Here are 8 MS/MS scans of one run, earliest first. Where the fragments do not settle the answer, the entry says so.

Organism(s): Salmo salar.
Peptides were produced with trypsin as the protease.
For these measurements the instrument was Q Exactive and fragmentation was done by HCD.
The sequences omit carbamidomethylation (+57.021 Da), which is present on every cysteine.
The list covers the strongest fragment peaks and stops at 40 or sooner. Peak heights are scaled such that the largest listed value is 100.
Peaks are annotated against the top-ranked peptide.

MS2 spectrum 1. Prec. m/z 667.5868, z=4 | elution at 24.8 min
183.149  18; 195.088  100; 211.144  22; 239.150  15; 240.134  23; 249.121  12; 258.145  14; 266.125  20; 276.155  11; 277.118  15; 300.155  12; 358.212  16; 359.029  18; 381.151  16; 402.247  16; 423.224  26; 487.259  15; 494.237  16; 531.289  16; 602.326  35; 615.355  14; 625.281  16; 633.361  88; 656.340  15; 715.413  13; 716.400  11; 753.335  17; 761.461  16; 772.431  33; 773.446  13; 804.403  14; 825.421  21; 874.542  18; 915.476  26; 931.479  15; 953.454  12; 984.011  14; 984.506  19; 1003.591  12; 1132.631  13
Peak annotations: y2 at 276.155; y3 at 423.224; y5 at 633.361; y6 at 761.461; y7 at 874.542; y8 at 1003.591; y9 at 1132.631; b2 at 195.088; b3 at 266.125; b4 at 381.151; b5 at 494.237; b6 at 625.281; b7 at 753.335; b17++ at 953.454; y2-H2O at 258.145; y5-H2O at 615.355; int PL-CO at 183.149; int PL at 211.144; int FE-CO at 249.121; int FE at 277.118; int ADL at 300.155; int PLF at 358.212; int PLFE at 487.259
ID: GHADLMQHKEATSQEELKPLFEK at M+1
Estimated probability: 0.98
PTMs: none

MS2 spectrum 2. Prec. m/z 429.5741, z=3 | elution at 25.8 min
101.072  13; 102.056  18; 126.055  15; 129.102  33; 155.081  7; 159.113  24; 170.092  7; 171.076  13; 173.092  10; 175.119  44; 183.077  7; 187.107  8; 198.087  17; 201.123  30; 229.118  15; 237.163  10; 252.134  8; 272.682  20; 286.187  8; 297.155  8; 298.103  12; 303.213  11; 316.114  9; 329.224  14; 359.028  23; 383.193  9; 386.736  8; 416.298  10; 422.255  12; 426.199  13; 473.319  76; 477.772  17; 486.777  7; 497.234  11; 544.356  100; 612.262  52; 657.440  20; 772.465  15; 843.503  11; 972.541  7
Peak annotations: y1 at 175.119; y2 at 303.213; y3 at 416.298; y4 at 473.319; y4++ at 237.163; y5 at 544.356; y5++ at 272.682; y6 at 657.440; y6++ at 329.224; y7 at 772.465; y7++ at 386.736; y8 at 843.503; y8++ at 422.255; y9 at 972.541; y9++ at 486.777; y2-NH3 at 286.187; y9-H2O++ at 477.772; b2-H2O at 198.087; b3-H2O at 297.155; b4-H2O at 426.199; b5-H2O at 497.234; b6-H2O at 612.262; a1 at 101.072; int SV-CO at 159.113; int SV at 187.107; int VE-CO at 201.123; int VE at 229.118; int EAD-H2O at 298.103; int EAD at 316.114; E immonium at 102.056
ID: QSVEADIAGLKR
Estimated probability: 0.90
PTMs: none

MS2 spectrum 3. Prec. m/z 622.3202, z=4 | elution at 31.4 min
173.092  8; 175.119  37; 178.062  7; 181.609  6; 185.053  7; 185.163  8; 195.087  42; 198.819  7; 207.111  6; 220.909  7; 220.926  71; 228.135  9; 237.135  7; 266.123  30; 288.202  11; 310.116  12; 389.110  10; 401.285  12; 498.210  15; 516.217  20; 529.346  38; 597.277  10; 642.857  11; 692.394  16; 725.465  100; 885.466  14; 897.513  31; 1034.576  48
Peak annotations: y1 at 175.119; y2 at 288.202; y3 at 401.285; y4 at 529.346; y6 at 725.465; y8 at 897.513; y9 at 1034.576; y11++ at 642.857; y12++ at 692.394; y16++ at 885.466; b2 at 195.087; b3 at 266.123; b5 at 516.217; b5-H2O at 498.210; b6-H2O at 597.277; int VQ at 228.135; int VH at 237.135; int HGD at 310.116
ID: GHAYSVTGAEEVHLHGDPVQLIR at M+1
Estimated probability: 0.99
PTMs: none

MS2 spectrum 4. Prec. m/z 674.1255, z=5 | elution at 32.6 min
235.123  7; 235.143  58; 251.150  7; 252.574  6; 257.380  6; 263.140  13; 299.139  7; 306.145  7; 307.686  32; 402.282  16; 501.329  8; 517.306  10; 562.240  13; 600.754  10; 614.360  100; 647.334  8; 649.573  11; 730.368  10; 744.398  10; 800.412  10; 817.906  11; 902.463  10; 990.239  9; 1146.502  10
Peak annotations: y3 at 402.282; y4 at 517.306; y5 at 614.360; y5++ at 307.686; y7 at 800.412; b2 at 263.140; a2 at 235.143; int HI at 251.150; int YFNH at 562.240
ID: VYYFNHITNASQWERPVGSGDGSGEPDKVR at M+1
Estimated probability: 0.60

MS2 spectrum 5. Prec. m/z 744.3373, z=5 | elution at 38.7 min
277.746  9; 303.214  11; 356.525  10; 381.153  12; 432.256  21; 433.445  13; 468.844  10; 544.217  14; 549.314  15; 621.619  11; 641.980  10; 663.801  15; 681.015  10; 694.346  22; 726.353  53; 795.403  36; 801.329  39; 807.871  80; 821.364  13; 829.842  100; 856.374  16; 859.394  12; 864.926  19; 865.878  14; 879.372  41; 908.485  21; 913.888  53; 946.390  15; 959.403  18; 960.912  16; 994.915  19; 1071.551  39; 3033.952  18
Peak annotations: y2 at 303.214; y3 at 432.256; y5 at 694.346; y6 at 795.403; y7 at 908.485; y8 at 1071.551; y12++ at 726.353; y13++ at 807.871; b10++ at 663.801; b12++ at 801.329; b13++ at 829.842; b14++ at 879.372; b15++ at 959.403; b16++ at 994.915; int GEGH at 381.153
ID: DRQWQCTTHLCDGVCAIYGEGHYITFDEKR at M+2
Estimated probability: 0.90
PTMs: only the fixed ones

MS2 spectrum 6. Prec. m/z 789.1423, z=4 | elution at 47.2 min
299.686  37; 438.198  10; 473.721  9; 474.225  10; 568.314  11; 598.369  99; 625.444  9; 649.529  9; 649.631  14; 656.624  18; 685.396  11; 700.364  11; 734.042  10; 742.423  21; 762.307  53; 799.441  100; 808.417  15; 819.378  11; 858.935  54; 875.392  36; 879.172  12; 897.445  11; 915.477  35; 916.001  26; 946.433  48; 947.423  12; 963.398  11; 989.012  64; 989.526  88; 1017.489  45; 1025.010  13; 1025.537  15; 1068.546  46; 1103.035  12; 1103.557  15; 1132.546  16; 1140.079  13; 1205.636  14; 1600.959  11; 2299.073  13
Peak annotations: y5 at 598.369; y5++ at 299.686; y6 at 685.396; y7 at 742.423; y8 at 799.441; y11 at 1132.546; y15++ at 808.417; y16++ at 858.935; y17++ at 915.477; y18++ at 989.012; y21++ at 1103.557; b6 at 762.307; b7 at 875.392; b7++ at 438.198; b8 at 946.433; b8++ at 473.721; b20-NH3++ at 1103.035; b8++ iso1 at 474.225
ID: KCTQDELAASAFLTVRLDDSMGGSPVQVR at M+2
Estimated probability: 0.90
PTMs: only the fixed ones

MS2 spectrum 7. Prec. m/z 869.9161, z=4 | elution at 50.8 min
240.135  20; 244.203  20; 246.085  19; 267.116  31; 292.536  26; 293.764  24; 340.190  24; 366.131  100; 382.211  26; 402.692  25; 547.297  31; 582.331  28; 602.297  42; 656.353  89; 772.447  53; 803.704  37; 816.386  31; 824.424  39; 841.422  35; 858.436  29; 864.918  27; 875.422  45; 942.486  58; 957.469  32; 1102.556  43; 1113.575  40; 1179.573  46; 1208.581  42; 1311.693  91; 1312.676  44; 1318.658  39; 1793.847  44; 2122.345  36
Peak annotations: y5 at 547.297; y7 at 772.447; y12 at 1311.693; y12++ at 656.353; b3 at 366.131; prec-H2O++++ at 864.918
ID: SDYMVGSYGPRPAEYEFLTPLEEAPKGMLAR at M+2
Estimated probability: 0.60

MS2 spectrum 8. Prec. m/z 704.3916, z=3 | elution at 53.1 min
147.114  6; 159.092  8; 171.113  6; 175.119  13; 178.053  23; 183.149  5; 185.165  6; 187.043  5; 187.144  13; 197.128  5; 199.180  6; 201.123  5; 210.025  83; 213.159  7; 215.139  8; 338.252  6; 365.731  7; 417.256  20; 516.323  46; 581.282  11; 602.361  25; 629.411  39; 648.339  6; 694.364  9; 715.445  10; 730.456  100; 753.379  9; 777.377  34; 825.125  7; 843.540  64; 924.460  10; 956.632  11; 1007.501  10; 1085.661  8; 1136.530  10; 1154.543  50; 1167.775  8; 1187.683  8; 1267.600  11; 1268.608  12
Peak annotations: y1 at 147.114; y3 at 417.256; y4 at 516.323; y5 at 629.411; y6 at 730.456; y6++ at 365.731; y7 at 843.540; y8 at 956.632; y9 at 1085.661; b6 at 648.339; b7 at 777.377; b8 at 924.460; b10 at 1154.543; b11 at 1267.600; b9-H2O at 1007.501; b10-H2O at 1136.530; int LV-CO at 185.165; int LT-CO at 187.144; int LT-H2O at 197.128; int SL at 201.123; int LV at 213.159; int LT at 215.139; b11 iso1 at 1268.608
ID: KFGDSLEFTELLTLVNRK at M+1
Estimated probability: 0.99
PTMs: none